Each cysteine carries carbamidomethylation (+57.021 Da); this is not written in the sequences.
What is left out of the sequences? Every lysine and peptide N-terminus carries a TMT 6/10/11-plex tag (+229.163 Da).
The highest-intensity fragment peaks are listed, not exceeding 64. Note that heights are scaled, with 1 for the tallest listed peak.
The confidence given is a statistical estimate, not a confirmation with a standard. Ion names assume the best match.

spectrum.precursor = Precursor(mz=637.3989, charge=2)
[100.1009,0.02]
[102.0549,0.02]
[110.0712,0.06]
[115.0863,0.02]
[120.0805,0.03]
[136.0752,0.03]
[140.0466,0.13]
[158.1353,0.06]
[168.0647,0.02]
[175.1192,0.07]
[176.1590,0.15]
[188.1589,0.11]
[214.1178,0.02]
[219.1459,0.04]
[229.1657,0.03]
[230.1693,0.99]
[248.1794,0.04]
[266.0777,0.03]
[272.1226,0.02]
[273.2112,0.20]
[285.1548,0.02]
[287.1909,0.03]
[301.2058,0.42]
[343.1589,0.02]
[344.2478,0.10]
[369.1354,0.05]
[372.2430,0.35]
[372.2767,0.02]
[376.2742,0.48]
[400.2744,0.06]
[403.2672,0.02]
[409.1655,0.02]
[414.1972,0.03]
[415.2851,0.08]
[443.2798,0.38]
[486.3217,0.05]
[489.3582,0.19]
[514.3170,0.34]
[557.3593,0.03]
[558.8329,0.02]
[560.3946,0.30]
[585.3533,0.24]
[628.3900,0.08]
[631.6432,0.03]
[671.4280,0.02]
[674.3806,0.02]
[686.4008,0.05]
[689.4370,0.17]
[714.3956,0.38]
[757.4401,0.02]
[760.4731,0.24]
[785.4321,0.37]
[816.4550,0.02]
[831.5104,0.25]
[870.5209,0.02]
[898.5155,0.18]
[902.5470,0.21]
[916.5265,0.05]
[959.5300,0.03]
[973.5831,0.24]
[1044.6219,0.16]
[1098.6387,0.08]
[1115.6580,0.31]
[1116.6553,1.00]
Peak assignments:
* 376.2742 = y(1)+
* 489.3582 = y(2)+
* 560.3946 = y(3)+
* 689.4370 = y(4)+
* 760.4731 = y(5)+
* 831.5104 = y(6)+
* 902.5470 = y(7)+
* 973.5831 = y(8)+
* 301.2058 = b(1)+
* 372.2430 = b(2)+
* 443.2798 = b(3)+
* 514.3170 = b(4)+
* 585.3533 = b(5)+
* 714.3956 = b(6)+
* 785.4321 = b(7)+
* 898.5155 = b(8)+
* 671.4280 = y(4)-H2O+
* 273.2112 = a(1)+
* 344.2478 = a(2)+
* 415.2851 = a(3)+
* 486.3217 = a(4)+
* 557.3593 = a(5)+
* 686.4008 = a(6)+
* 757.4401 = a(7)+
* 870.5209 = a(8)+
* 628.3900 = prec-H2O++
* 214.1178 = int(AAA)
* 272.1226 = int(AAE)
* 285.1548 = int(AAAA)
* 343.1589 = int(AAAE)
* 102.0549 = immonium E
* 230.1693 = intact tag
Leading candidate: AAAAAEALK (secure, 99%)
Modified residues: only the fixed ones; Chemical formula: C51[13C]8H102N12[15N]2O16; Mass error: +2.0 ppm; Matched intensity: 70%; Neutral mass: 1272.783 Da; Order taken from the database: none

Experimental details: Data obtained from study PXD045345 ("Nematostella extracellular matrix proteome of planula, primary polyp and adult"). Origin (species): Nematostella vectensis. Experimental condition: material: decellularized mesoglea (extracellular matrix). Proteins were cut into peptides with trypsin. Source instrument: Q Exactive.